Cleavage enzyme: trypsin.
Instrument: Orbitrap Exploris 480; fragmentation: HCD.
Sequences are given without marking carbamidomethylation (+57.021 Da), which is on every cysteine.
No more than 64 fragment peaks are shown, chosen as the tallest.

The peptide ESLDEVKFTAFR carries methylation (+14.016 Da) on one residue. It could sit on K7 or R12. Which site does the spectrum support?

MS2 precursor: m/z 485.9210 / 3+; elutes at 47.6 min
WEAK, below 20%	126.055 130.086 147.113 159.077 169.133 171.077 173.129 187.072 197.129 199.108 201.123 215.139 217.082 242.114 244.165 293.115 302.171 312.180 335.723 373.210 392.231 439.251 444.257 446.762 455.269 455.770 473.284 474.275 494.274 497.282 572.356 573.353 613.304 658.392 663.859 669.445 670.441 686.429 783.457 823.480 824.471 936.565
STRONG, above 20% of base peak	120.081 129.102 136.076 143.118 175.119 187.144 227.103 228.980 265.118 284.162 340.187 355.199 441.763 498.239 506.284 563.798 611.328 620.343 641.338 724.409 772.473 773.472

A fit to y1 at 175.119, y4 at 494.274 and y5 at 641.338 is obtained with K7 and not with R12. The position is K7, as in ESLDEVK[Methyl]FTAFR.

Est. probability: 0.90
Fragment assignments: 120.081 F immonium | 175.119 y1 | 217.082 b2 | 302.171 a3 | 392.231 y6^2 | 441.763 y7^2 | 494.274 y4 | 497.282 y8-H2O^2 | 506.284 y8^2 | 563.798 y9^2 | 611.328 y10-H2O^2 | 620.343 y10^2 | 641.338 y5 | 663.859 y11^2 | 783.457 y6